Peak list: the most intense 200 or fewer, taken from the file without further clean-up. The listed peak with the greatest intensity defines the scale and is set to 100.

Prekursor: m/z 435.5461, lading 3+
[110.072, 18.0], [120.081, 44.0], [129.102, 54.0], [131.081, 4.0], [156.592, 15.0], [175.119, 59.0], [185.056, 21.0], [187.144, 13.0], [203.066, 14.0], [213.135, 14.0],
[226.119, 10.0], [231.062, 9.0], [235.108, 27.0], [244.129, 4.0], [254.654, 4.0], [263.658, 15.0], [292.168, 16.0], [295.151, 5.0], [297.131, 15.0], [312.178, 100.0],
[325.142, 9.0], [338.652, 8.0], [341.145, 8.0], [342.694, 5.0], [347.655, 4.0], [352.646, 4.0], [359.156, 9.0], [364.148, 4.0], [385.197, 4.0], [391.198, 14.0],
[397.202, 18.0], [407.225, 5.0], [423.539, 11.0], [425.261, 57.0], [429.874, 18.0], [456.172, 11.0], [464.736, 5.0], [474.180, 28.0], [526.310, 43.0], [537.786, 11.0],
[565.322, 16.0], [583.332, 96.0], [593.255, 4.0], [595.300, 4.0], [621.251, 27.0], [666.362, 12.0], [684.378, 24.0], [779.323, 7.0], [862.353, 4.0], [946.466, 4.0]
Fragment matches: 175.119 y1, 312.178 y2, 156.592 y2++, 425.261 y3, 213.135 y3++, 526.310 y4, 263.658 y4++, 583.332 y5, 292.168 y5++, 684.378 y6, 342.694 y6++, 946.466 y8, 537.786 y9++, 595.300 y10++, 397.202 y10+++, 231.062 b2, 359.156 b3, 474.180 b4, 621.251 b5, 779.323 b7, 295.151 y2-NH3, 254.654 y4-H2O++, 565.322 y5-H2O, 666.362 y6-H2O, 407.225 y7-H2O++, 464.736 y8-H2O++, 341.145 b3-H2O, 456.172 b4-H2O, 352.646 b6-H2O++, 862.353 b8-H2O, 203.066 a2, 593.255 a5, 429.874 precursor-NH3+++, 244.129 int(DK), 364.148 int(DFT), 391.198 int(KDF), 110.072 imm(H), 120.081 imm(F)
Top candidate: DDKDFTGTIHR (prob. 0.99)
Chemical formula: C55H85N17O20; Error: +0.6 ppm; Bond coverage: 10 of 10; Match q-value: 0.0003; From protein: Potassium voltage-gated channel subfamily A member 1 (Kcna1, P16388); Location: 194-204; Residues whose order the peaks leave open: none

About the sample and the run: Material from Mus musculus was analysed. Sample conditions: material: brain. The protease used was trypsin. The peptides were measured on Q Exactive.